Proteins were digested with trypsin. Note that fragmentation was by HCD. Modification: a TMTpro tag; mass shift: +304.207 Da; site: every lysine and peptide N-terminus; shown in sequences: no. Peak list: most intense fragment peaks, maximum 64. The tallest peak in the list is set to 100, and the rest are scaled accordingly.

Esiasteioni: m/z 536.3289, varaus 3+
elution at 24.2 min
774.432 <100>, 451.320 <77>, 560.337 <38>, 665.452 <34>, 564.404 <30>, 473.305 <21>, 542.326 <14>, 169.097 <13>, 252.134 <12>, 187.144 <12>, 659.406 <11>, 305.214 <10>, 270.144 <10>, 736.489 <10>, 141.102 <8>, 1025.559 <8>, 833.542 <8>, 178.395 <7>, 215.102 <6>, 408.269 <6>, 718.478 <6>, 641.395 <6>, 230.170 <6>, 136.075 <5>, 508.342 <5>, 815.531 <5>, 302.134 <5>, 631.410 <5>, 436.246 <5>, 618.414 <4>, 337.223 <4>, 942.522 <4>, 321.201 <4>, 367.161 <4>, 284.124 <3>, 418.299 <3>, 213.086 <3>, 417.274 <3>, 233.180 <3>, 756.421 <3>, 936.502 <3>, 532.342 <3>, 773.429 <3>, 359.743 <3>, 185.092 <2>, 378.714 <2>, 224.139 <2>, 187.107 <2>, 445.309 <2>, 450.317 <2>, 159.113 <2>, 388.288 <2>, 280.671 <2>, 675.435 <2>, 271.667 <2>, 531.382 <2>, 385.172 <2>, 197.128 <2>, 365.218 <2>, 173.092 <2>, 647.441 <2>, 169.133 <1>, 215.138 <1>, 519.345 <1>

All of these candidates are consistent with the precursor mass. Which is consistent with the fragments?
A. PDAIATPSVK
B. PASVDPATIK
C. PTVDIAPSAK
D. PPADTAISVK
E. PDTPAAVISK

B
The b and y ion matches total 1 for A, 11 for B, 1 for C, 1 for D and 1 for E.

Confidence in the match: confident, 99%
Peak annotations: y1 451.320, y2 564.404, y3 665.452, y4 736.489, y5 833.542, y5(2+) 417.274, b2 473.305, b3 560.337, b4 659.406, b5 774.432, b7 942.522, y3-H2O 647.441, y4-H2O 718.478, y4-H2O(2+) 359.743, y5-H2O 815.531, y5-H2O(2+) 408.269, b3-H2O 542.326, b4-H2O 641.395, b5-H2O 756.421, b8-H2O 1025.559, a2 445.309, a3 532.342, a4 631.410, internal PA-CO 141.102, internal SV-CO 159.113, internal PA 169.097, internal AT 173.092, internal DP-CO 185.092, internal SV 187.107, internal TI-CO 187.144, internal TI-H2O 197.128, internal DP 213.086, internal VD 215.102, internal TI 215.138, internal PAT-H2O 252.134, internal PAT 270.144, internal DPA 284.124, internal SVD 302.134, internal DPAT 385.172, cleaved tag 305.214